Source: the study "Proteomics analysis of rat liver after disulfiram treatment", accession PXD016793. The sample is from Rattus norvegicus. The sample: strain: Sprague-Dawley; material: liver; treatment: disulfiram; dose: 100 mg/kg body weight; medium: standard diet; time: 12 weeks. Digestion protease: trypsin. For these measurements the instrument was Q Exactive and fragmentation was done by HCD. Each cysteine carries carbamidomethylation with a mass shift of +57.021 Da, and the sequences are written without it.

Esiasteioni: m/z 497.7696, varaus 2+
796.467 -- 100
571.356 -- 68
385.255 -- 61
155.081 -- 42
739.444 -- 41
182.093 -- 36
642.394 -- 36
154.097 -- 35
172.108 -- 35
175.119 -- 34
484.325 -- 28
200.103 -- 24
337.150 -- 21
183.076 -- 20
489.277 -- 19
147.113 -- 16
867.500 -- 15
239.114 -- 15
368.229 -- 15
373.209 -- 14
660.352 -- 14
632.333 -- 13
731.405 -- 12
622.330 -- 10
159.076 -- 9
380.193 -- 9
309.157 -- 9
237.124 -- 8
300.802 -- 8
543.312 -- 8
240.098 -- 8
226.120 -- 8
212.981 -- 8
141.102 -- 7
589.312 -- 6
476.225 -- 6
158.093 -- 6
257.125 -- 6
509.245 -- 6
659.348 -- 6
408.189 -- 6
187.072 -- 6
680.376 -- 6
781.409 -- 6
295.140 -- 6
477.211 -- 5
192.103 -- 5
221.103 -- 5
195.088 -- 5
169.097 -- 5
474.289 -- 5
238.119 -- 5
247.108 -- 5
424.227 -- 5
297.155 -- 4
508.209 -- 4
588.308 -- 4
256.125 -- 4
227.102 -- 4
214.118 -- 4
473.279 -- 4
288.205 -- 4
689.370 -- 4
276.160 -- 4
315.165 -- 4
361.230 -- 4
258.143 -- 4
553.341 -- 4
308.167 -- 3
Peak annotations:
147.113  y(1)
276.160  y(2)
373.209  y(3)
543.312  y(5)
680.376  y(6)
781.409  y(7)
214.118  b(3)
315.165  b(4)
509.245  b(6)
622.330  b(7)
258.143  y(2)-H2O
297.155  b(4)-H2O
Rank 1: GGVTHGLPEK
P(correct): 85%
Alternatives: anything else, 15%
Modifications: none
Matched intensity: 9%
Backbone bonds with an ion: 7 of 9
Precursor neutral mass: 993.525 Da
Stretches of unproven order: G1-V3